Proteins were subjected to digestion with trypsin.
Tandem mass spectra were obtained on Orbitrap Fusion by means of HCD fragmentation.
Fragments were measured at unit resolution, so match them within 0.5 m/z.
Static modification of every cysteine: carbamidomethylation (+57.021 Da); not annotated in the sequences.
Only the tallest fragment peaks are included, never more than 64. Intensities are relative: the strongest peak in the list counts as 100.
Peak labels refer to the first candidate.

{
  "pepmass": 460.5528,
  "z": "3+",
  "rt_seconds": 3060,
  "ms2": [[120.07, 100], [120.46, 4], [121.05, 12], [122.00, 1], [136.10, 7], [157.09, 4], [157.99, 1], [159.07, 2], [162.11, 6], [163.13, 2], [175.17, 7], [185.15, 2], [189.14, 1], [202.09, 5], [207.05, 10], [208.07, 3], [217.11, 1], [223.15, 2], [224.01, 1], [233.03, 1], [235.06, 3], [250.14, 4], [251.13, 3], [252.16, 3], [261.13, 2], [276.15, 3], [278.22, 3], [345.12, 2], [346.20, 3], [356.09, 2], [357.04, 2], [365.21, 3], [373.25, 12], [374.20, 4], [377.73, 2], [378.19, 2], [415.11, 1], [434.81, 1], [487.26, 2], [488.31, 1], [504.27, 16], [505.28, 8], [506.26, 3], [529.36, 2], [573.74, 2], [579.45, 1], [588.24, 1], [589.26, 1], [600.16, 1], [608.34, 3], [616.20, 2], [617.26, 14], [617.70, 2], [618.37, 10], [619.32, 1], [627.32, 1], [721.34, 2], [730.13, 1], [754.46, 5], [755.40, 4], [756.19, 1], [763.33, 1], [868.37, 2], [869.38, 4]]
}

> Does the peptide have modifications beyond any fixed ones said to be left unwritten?
The answer is no.

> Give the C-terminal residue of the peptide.
Arginine, symbol R.

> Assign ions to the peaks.
175.17: y1+ +R | 276.15: y2+ +T | 373.25: y3+ +P | 504.27: y4+ +M | 754.46: y6+ +HI | 235.06: b2+ +FS | 157.09: y1-H2O+ | 207.05: a2+ | 617.26: y5+ or y10++ | 120.07: immonium F | 136.10: immonium Y | 374.20: y3+ iso1

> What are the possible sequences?
FSNYNHIMPTR
Conf.: almost certain

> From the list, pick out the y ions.
y1, y2, y3, y4 and y6.